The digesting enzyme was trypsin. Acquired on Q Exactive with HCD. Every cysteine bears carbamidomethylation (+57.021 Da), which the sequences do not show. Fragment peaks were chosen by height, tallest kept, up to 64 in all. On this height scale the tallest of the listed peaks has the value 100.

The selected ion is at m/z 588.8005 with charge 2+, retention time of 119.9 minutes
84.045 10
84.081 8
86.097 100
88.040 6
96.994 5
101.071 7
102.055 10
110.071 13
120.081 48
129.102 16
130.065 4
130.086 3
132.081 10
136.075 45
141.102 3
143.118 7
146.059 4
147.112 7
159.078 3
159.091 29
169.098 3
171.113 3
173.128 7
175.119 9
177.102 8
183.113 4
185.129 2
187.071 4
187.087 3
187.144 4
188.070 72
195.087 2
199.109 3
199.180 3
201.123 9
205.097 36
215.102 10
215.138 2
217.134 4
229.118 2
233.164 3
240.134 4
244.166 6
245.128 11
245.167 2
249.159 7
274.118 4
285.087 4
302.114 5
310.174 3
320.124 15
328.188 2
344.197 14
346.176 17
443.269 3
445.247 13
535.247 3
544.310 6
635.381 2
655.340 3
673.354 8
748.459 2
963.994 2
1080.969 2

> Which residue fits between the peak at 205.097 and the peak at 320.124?
Between the peaks lies a gap of 115.027, matching aspartate (D), for which the residue mass is 115.027.

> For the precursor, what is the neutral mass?
The m/z less the proton mass (1.00728), all multiplied by 2, is 1175.586 Da.

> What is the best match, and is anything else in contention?
TPFVVEIADW [0.99]

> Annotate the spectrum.
imm(L/I) 86.10
imm(F) 120.08
y1+ 205.10
imm(W) 159.09
b3+ 346.18
y2+ 320.12
int. PFV 344.20
b4+ 445.25
int. PF 245.13
imm(E) 102.06
imm(E-H2O) 84.05
int. VE-CO 201.12
b6+ 673.35
imm(D) 88.04
b5+ 544.31
y2-H2O+ 302.11
int. PF-CO 217.13
int. AD 187.07
a2+ 171.11
b2+ 199.11
int. AD-CO 159.08
y1-H2O+ 187.09
b6-H2O+ 655.34
int. VVE-H2O 310.17
int. VE 229.12
int. VVE 328.19
int. IA 185.13

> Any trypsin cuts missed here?
No site was missed.

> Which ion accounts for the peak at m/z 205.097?
That's y1+ at m/z 205.097, in other words the last residue (W), charge 1+.